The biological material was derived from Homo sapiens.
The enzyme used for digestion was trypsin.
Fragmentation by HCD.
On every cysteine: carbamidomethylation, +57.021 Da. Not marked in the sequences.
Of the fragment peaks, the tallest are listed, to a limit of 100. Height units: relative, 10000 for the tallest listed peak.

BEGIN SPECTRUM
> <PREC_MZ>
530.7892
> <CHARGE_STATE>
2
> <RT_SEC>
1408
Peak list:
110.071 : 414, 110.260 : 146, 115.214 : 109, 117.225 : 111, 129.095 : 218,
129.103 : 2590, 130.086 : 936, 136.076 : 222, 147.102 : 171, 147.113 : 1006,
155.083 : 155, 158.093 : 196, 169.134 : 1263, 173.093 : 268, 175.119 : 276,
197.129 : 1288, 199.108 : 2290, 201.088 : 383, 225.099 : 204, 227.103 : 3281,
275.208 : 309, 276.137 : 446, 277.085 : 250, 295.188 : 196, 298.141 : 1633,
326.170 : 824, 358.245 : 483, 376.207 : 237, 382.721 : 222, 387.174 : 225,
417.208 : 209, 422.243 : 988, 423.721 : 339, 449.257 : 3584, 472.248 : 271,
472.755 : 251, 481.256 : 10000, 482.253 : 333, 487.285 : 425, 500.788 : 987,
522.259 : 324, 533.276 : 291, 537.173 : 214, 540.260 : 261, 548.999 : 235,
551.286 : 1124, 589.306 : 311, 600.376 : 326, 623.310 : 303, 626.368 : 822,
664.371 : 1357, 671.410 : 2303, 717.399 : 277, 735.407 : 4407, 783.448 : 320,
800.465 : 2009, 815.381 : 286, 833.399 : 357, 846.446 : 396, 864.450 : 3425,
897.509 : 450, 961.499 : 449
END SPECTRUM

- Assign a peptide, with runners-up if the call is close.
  {"VPEALEM[Oxidation]KK": 0.99}

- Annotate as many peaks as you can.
  481.256 [y8++], 735.407 [y6+], 449.257 [y8-CH4SO++], 864.450 [y7+], 227.103 [internal PE], 129.103 [y1-H2O+], 671.410 [y6-CH4SO+], 199.108 [internal PE-CO], 298.141 [internal PEA], 664.371 [y5+], 197.129 [b2+], 169.134 [a2+], 551.286 [y4+], 147.113 [y1+], 422.243 [y3+], 130.086 [y1-NH3+], 326.170 [b3+], 358.245 [y3-CH4SO+], 897.509 [y8-CH4SO+], 961.499 [y8+], 276.137 [internal M[Oxidation]K], 487.285 [y4-CH4SO+], 846.446 [y7-H2O+], 201.088 [internal EA], 423.721 [y7-H2O++], 600.376 [y5-CH4SO+], 275.208 [y2+], 533.276 [y4-H2O+], 717.399 [y6-H2O+], 472.248 [y8-H2O++], 173.093 [internal EA-CO], 277.085 [internal EM[Oxidation]]

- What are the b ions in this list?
  b2 and b3.

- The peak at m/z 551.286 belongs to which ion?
  The ion y4+ gives the peak at m/z 551.286; it corresponds to the last 4 residues (EMKK), charge 1+.

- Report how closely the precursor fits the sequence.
  The expected m/z is 530.7890, making the error +0.4 ppm.